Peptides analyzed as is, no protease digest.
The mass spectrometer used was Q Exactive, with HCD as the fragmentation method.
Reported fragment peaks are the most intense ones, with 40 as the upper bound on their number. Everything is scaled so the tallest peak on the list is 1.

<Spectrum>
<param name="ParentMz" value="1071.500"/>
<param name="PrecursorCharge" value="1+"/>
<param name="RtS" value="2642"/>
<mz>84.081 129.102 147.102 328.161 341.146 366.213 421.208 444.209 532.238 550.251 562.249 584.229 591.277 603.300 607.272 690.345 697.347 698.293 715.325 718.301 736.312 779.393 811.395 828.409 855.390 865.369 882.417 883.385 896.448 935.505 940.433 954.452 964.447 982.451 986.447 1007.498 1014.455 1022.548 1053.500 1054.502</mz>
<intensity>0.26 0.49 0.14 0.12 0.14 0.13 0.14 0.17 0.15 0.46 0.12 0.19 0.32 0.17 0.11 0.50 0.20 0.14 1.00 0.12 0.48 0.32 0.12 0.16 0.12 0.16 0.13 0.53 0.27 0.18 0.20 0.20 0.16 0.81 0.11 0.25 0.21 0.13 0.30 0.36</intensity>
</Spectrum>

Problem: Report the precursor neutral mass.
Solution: The expression (m/z − 1.00728) × 1 evaluates to 1070.493 Da.

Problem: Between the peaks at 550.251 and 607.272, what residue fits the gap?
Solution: The residue matching the gap of 57.021 is glycine (G), residue mass 57.021.

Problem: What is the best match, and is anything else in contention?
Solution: YEKEGEFVA
Confidence: 99%

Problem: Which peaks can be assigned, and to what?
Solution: imm. K-NH3 (84.081) | b3 (421.208) | int EKEG (444.209) | b4-H2O (532.238) | b4 (550.251) | b5 (607.272) | b6-H2O (718.301) | b6 (736.312) | y7 (779.393) | a7 (855.390) | b7-H2O (865.369) | b7 (883.385) | a8 (954.452) | b8-H2O (964.447) | b8 (982.451)

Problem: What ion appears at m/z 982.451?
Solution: m/z 982.451 is identified as b8, representing the first 8 residues (YEKEGEFV), charge 1+.

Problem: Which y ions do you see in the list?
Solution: y7.

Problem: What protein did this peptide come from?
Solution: Proliferation-associated protein 2G4 (PA2G4, Q9UQ80), residues 309 to 317.